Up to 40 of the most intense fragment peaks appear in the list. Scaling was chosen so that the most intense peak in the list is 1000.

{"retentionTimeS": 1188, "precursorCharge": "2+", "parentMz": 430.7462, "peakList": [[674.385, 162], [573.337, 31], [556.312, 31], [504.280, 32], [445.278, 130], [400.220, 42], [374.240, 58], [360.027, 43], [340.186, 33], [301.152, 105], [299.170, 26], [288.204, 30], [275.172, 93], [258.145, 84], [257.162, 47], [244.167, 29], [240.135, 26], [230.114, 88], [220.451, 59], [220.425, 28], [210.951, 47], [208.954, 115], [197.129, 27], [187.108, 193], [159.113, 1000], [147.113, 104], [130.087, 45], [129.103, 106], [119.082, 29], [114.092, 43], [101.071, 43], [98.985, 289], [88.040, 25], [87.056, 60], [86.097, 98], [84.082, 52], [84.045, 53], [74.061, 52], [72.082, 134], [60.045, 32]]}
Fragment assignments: 147.113 -> y1 +K | 275.172 -> y2 +Q | 374.240 -> y3 +V | 445.278 -> y4 +A | 573.337 -> y5 +Q | 674.385 -> y6 +T | 187.108 -> b2 +SV | 129.103 -> y1-H2O | 130.087 -> y1-NH3 | 257.162 -> y2-H2O | 258.145 -> y2-NH3 | 556.312 -> y5-NH3 | 60.045 -> a1 | 159.113 -> a2 | 230.114 -> internal TQ | 299.170 -> internal QAV | 301.152 -> internal TQA | 400.220 -> internal VTQA | 72.082 -> immonium V | 74.061 -> immonium T | 84.045 -> immonium Q-NH3 | 84.082 -> immonium K-NH3 | 101.071 -> immonium Q
Ranking:
#1 SVTQAVQK | firm
Chemical formula: C36H65N11O13
Explained intensity: 73%
Bonds covered: 6 of 7
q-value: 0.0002
Precursor neutral mass: 859.478 Da
Order taken from the database: S1-V2

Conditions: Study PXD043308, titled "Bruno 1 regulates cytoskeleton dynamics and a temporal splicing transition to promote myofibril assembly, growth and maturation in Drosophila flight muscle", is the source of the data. The origin of the sample is Drosophila melanogaster. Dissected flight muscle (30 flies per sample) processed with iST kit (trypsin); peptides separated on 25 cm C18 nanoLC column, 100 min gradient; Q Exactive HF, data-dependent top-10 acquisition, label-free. Recorded for this sample: material: flight muscle. The peptides come from proteins digested with trypsin. Fragmentation by HCD; spectra measured on Q Exactive HF.